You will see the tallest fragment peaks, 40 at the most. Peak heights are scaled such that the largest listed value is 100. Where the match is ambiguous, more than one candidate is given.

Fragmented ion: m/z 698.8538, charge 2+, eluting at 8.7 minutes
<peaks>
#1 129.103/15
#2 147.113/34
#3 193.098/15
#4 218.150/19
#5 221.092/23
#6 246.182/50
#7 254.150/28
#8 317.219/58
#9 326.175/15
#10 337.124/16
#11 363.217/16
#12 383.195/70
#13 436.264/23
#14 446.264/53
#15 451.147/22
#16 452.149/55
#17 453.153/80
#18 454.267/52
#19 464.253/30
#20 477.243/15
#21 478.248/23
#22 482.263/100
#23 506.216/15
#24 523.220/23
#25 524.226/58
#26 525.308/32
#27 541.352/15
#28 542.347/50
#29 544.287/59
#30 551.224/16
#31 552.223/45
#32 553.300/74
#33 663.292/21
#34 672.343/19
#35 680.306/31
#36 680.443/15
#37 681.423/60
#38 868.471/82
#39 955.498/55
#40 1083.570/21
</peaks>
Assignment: GGAQQSPVQPSGQR [good, 90%]
PTMs: none; Elemental formula: C56H93N21O21; Protein: Conserved domain protein (DVU_1019, Q72DB0); Position in protein: 148-161; Organism: Nitratidesulfovibrio vulgaris; Observed mass: 1395.693 Da; Order not fixed by the main ion series: G1-Q4, P7-V8, P10-R14
Identified fragments: 868.47 (y8); 544.29 (y5); 955.50 (y9); 478.25 (y9 2+); 1083.57 (y10); 672.34 (y6)

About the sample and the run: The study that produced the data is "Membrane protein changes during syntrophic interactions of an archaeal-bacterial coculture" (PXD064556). Species in the dataset: Nitratidesulfovibrio vulgaris str. Hildenborough and Methanococcus maripaludis S2. Sample details: material: whole cells; medium: CCMA medium, anaerobic, 37 °C; time: stationary phase. Digestion protease: trypsin. Fragmentation was carried out by HCD, with Orbitrap Exploris 480 as the instrument.